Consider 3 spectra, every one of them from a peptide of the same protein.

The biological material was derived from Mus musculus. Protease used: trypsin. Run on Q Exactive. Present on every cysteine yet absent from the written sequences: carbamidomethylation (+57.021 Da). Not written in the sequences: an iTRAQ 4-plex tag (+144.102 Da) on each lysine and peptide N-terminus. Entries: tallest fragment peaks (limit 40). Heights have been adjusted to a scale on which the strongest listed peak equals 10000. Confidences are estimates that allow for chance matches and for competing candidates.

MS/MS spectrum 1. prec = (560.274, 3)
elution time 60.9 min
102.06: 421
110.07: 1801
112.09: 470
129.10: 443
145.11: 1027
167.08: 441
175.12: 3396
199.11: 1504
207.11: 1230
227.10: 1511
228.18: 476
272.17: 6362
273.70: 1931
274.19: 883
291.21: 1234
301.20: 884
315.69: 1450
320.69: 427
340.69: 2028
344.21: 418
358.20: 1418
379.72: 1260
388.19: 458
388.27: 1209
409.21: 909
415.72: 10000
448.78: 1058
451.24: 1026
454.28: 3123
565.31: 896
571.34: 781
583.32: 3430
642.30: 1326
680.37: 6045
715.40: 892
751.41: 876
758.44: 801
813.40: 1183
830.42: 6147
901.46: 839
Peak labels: y1 at 175.12, y2 at 272.17, b4 at 571.34, b6 at 715.40, b6++ at 358.20, b7 at 830.42, b7++ at 415.72, b8 at 901.46, b8++ at 451.24, y4-H3PO4 at 454.28, y5-H3PO4 at 583.32, y6-H3PO4 at 680.37, y6-H3PO4++ at 340.69, y7-H3PO4 at 751.41, b5-H2O++ at 320.69, b7-NH3 at 813.40, internal PE-CO at 199.11, internal PE at 227.10, immonium E at 102.06, immonium R-NH3 at 112.09, tag ion at 145.11
Best match: RVGNSGDAPELS[Phospho]PR (99%)

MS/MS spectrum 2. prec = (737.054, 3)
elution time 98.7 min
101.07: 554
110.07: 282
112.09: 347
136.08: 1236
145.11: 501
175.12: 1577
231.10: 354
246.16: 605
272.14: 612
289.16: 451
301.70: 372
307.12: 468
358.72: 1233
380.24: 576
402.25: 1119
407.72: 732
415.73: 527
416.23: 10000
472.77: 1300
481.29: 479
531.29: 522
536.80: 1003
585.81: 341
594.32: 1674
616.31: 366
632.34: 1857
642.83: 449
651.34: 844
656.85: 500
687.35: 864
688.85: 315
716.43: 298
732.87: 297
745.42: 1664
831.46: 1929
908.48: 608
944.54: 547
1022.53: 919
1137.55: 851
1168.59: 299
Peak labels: y1 at 175.12, y2 at 289.16, y3 at 402.25, y4 at 531.29, y5 at 632.34, y6 at 745.42, y7 at 908.48, y8 at 1022.53, y9 at 1137.55, b3++ at 301.70, b4 at 716.43, b4++ at 358.72, b5 at 831.46, b5++ at 416.23, b6 at 944.54, b6++ at 472.77, b7++ at 536.80, b8++ at 594.32, b9++ at 651.34, b10++ at 732.87, y2-NH3 at 272.14, b5-NH3++ at 407.72, b8-NH3++ at 585.81, b9-NH3++ at 642.83, internal TE at 231.10, internal KNND at 616.31, immonium Q at 101.07, immonium R-NH3 at 112.09, immonium Y at 136.08, tag ion at 145.11
Best match: AKNNDLQDNYLTELNR (99%)

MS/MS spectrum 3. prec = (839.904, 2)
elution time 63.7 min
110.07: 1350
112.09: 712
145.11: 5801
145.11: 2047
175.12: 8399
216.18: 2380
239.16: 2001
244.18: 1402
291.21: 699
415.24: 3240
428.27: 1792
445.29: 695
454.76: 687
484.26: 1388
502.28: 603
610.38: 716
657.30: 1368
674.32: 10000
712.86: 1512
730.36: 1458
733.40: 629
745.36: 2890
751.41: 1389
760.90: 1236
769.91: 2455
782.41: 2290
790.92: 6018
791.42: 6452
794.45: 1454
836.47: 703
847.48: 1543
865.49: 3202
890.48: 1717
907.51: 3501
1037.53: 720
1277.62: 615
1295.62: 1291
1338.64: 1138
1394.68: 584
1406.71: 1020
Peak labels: y1 at 175.12, y3 at 428.27, b1 at 244.18, b3 at 415.24, b4 at 502.28, b6 at 674.32, b7 at 745.36, y5-H3PO4 at 610.38, y7-H3PO4 at 836.47, y8-H3PO4 at 907.51, b4-H2O at 484.26, b6-NH3 at 657.30, b13-H3PO4 at 1406.71, a1 at 216.18, p-H3PO4++ at 790.92, immonium R-NH3 at 112.09, tag ion at 145.11, p-H3PO4++ 13C at 791.42
Best match: VGNSGDAPELS[Phospho]PRR (99%)

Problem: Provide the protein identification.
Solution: Leucine zipper protein 1 (Luzp1, Q8R4U7).

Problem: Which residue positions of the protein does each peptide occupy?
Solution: AKNNDLQDNYLTELNR (318-333), RVGNSGDAPELSPR (971-984), VGNSGDAPELSPRR (972-985).

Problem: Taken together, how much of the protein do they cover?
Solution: Of the 1068 residues in the protein, the peptides cover 31, or 3%.